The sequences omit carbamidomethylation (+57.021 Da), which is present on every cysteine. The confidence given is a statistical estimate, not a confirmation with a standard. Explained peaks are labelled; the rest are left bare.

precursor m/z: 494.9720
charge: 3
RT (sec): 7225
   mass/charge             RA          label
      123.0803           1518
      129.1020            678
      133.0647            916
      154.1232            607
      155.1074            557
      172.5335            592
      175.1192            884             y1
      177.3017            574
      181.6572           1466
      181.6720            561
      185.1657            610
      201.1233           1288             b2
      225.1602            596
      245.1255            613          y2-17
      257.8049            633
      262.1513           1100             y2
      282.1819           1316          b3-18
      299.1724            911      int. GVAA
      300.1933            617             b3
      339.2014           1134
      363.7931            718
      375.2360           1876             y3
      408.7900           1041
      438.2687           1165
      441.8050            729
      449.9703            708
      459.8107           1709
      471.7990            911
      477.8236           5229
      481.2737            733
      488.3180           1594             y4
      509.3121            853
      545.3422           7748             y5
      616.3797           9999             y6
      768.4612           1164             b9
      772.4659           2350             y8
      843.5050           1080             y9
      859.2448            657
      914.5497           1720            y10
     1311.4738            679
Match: LSVIGVAAGVAGLLSR
How sure: very high
PTMs: none | Formula: C66H119N19O19 | Monoisotopic mass: 1481.8930 Da | Precursor error: +0.8 ppm | Explained intensity: 57% | Cleavages seen: 12 of 15 | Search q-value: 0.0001 | Order taken from the database: L1-S2, I4-V6

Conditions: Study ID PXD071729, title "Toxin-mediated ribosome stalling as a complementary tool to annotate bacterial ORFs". Taxonomy: Mycobacterium tuberculosis H37Rv. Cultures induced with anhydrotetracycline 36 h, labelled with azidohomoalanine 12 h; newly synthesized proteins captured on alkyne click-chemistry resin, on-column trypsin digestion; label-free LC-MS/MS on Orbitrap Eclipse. The peptides come from proteins digested with trypsin. Instrument | Orbitrap Eclipse.